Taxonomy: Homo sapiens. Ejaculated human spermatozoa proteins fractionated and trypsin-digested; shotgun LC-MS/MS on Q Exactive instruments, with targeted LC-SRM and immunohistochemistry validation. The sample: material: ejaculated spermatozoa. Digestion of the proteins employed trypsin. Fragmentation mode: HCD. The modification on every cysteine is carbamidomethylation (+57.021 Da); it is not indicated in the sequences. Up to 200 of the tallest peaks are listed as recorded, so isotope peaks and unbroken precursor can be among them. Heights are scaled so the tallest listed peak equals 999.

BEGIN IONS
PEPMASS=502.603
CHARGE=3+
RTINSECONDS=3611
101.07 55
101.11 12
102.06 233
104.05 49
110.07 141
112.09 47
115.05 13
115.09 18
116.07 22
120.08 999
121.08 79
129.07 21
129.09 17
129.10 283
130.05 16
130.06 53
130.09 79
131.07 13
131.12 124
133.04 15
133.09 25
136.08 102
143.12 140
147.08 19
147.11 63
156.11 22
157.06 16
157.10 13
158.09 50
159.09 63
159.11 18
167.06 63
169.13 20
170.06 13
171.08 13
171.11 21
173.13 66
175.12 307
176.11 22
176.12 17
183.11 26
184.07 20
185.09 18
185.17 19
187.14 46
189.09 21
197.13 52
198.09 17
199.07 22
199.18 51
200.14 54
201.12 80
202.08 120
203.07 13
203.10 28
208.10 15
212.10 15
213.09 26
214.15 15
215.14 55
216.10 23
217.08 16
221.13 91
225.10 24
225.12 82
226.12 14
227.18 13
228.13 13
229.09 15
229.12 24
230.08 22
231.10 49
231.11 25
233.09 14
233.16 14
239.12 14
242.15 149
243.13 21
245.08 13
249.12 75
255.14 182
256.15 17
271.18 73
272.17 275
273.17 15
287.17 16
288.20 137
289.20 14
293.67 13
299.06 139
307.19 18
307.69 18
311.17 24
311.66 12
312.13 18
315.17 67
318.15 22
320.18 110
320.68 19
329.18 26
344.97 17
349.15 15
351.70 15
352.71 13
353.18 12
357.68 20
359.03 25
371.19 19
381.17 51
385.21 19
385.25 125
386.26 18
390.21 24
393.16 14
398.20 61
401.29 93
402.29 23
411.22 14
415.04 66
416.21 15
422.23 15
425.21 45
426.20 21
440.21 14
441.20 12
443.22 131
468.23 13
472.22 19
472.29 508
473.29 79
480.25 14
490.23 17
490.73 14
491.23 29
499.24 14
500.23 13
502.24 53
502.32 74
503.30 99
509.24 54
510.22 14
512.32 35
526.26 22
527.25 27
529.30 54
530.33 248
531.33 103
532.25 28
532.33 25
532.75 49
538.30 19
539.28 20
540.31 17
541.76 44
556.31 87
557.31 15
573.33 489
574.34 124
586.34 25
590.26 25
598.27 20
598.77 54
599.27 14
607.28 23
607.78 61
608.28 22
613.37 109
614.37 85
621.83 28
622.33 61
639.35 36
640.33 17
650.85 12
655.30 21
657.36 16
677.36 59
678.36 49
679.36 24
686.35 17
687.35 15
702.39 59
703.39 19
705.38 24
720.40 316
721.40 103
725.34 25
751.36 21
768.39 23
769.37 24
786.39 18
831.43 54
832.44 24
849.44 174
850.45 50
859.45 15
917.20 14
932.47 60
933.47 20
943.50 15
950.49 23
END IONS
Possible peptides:
  LQSNLTEFTSLPR (almost certain)
PTMs: none
Formula: C66H108N18O22
Theoretical neutral mass: 1504.7886 Da
Bond coverage: 11 of 12
Protein: Fibrous sheath-interacting protein 2 (FSIP2, Q5CZC0)
Precursor neutral mass: 1504.787 Da
Order taken from the database: L1-Q2
Peaks accounted for: 101.07 Imm-Q; 102.06 Imm-E; 112.09 Imm-R-NH3; 120.08 Imm-F; 121.08 Imm-F isotope; 158.09 y1-NH3; 171.08 internal TS-H2O; 173.13 internal SL-CO; 175.12 y1; 176.12 y1 isotope; 183.11 internal SL-H2O; 184.07 internal SN-H2O; 187.14 internal LT-CO; 189.09 internal TS; 197.13 internal LT-H2O; 198.09 internal QS-H2O; 201.12 internal SL; 202.08 internal SN; 203.10 internal TE-CO; 213.09 internal TE-H2O; 214.15 a2; 215.14 internal LT; 216.10 internal QS; 221.13 internal FT-CO; 225.12 b2-NH3; 228.13 y4-NH3^2; 231.10 internal TE; 231.11 internal FT-H2O; 242.15 b2; 249.12 internal FT; 255.14 y2-NH3; 256.15 y2-NH3 isotope; 272.17 y2; 273.17 y2 isotope; 287.17 y5^2; 311.17 b3-H2O; 315.17 internal SNL; 329.18 b3; 351.70 y6-H2O^2; 385.25 y3; 386.26 y3 isotope; 416.21 internal SNLT; 425.21 b4-H2O; 426.20 b4-NH3; 443.22 b4; 472.29 y4; 473.29 y4 isotope; 538.30 b5-H2O; 539.28 b5-NH3; 556.31 b5; 557.31 b5 isotope; 573.33 y5; 574.34 y5 isotope; 639.35 b6-H2O; 640.33 b6-NH3; 657.36 b6; 702.39 y6-H2O; 703.39 y6-H2O isotope; 720.40 y6; 721.40 y6 isotope; 768.39 b7-H2O; 769.37 b7-NH3; 786.39 b7; 831.43 y7-H2O; 832.44 y7-H2O isotope; 849.44 y7; 850.45 y7 isotope; 950.49 y8